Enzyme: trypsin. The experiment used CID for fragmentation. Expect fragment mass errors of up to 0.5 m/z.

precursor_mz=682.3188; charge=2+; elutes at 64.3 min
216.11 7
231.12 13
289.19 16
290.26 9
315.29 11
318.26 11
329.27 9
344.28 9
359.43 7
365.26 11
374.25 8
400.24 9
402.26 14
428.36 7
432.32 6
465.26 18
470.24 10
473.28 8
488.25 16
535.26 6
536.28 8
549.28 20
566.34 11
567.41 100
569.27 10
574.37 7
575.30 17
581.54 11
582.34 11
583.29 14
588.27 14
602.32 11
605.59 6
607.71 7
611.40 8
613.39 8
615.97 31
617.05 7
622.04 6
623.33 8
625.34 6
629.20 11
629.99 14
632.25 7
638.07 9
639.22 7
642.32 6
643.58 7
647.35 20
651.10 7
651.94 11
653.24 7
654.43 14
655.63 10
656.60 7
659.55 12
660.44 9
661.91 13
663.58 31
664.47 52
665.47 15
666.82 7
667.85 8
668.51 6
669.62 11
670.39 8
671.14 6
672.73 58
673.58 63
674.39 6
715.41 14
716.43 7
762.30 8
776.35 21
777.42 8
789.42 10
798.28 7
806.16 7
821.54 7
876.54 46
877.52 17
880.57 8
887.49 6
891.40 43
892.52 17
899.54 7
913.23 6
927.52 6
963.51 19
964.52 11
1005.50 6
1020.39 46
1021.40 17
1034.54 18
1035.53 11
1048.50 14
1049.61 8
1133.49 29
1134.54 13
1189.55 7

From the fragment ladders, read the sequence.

Precursor m/z = 682.3188, charge = 2+, neutral mass = 1362.623 Da.

y ions in order from the C-terminus, measured from water plus a proton (19.018):
y? 488.25: +469.23 = an open gap
y? 602.32: +114.07 = N
y? 776.35: +174.03 = tentatively S + S
y? 891.40: +115.05 = D
y? 1020.39: +128.99 = E
y? 1133.49: +113.10 = L/I
Step from the last y ion to MH+: 230.14 = a gap, perhaps D + D, or E + T, or M + V

b series (read from the N-terminus; start 1.007, a proton):
b2 231.12: +230.11 = a gap, perhaps D + D, or E + T, or M + V
b3 344.28: +113.16 = L/I
b4 473.28: +129.00 = E
b5 588.27: +114.99 = D
b? 762.30: +174.03 = tentatively S + S
b? 1005.50: +243.20 = a gap, perhaps D + K/Q, or E + N, or G + W, or R + S
b? 1189.55: +184.05 = a gap, perhaps A + L/I, or P + S
Gap from the last b ion to MH+ - H2O: 156.07 = R

b 1005.50 plus y 488.25 differs from the neutral mass plus two protons by 129.11 = E

The steps fix <gap 230.11>LED<gap 174.03>NE<gap 184.05>R, where a mass stands for residues that they leave open. I and L are not distinguished.

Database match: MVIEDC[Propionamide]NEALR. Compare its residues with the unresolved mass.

The gap of 230.11 is MV, calculated 230.109.
The gap of 174.03 is C[Propionamide], calculated 174.046.
The gap of 184.05 is AL, calculated 184.121.
The whole peptide comes to 1362.627 Da, against 1362.623 measured.

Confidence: 90%
Fragment matches: 488.25 y4; 602.32 y5; 776.35 y6; 891.40 y7; 1020.39 y8; 1133.49 y9; 567.41 y9(2+); 231.12 b2; 344.28 b3; 473.28 b4; 588.27 b5; 762.30 b6; 1005.50 b8; 1189.55 b10; 470.24 y4-H2O; 673.58 parent-H2O(2+); 777.42 y6 13C; 892.52 y7 13C; 1021.40 y8 13C; 1134.54 y9 13C